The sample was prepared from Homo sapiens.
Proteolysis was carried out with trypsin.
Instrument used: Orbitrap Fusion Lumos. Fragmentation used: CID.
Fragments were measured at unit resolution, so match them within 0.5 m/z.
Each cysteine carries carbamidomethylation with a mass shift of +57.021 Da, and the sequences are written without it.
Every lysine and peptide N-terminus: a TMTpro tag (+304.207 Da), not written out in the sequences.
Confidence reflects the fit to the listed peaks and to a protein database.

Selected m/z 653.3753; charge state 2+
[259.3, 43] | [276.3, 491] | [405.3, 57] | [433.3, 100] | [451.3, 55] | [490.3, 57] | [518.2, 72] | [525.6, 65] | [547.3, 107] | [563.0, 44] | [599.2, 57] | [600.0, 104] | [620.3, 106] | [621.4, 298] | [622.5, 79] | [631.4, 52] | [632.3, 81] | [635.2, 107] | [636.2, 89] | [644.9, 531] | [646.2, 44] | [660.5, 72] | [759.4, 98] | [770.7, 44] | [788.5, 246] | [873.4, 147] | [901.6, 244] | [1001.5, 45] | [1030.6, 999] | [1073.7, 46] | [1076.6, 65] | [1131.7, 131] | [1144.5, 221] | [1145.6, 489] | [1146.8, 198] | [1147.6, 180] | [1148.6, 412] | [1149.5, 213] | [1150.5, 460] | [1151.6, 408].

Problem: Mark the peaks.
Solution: 276.3 y2, 518.2 y4, 759.4 y6, 873.4 y7, 433.3 b1, 547.3 b2, 660.5 b3, 788.5 b4, 901.6 b5, 1030.6 b6, 1131.7 b7, 259.3 y2-17, 632.3 a3, 644.9 p-18^2+

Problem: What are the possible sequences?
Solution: QNLQLETR (almost certain)

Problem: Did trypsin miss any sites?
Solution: It has none.

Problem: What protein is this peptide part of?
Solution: Periplakin (PPL, O60437), residues 1573 to 1580.

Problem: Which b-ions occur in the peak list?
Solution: b1, b2, b3, b4, b5, b6 and b7.

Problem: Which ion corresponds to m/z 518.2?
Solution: m/z 518.2 is labelled y4, which refers to the last 4 residues (LETR), charge 1+.